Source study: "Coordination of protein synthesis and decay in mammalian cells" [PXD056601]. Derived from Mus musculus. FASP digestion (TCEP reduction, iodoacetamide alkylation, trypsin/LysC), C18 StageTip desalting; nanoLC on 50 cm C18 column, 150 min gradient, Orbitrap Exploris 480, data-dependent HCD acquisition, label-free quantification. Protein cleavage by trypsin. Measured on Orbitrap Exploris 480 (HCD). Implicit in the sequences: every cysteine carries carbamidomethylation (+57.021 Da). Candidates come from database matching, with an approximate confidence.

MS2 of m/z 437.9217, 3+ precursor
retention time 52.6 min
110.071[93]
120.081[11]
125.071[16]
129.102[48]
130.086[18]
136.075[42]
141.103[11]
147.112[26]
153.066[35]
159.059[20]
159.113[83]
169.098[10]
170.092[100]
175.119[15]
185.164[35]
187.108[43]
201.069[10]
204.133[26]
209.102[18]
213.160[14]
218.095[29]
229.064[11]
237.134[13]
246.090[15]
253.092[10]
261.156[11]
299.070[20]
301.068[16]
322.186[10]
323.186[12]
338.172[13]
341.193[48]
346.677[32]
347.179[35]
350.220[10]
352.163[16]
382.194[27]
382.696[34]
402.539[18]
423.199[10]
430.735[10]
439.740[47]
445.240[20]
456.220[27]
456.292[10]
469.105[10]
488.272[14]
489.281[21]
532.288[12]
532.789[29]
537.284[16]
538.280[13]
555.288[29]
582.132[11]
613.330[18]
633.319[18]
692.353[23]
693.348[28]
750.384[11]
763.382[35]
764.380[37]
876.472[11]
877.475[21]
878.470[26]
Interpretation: IVVHLHPAPSNK - 99%
Elemental formula: C60H98N18O15; Calculated monoisotopic mass: 1310.7459 Da; Source protein: Vacuolar protein-sorting-associated protein 36 (Vps36, Q91XD6); Position in protein: 82-93; Organism: Mus musculus; Residues the ladder does not order: I1-V2, V3-L5, P7-A8, P9-S10
Identified fragments: 110.07 = imm(H), 129.10 = y_1-H2O+, 130.09 = y_1-NH3+, 147.11 = y_1+, 185.16 = a_2+, 213.16 = b_2+, 261.16 = y_2+, 350.22 = b_6++, 445.24 = y_4+, 613.33 = y_6+, 750.38 = y_7+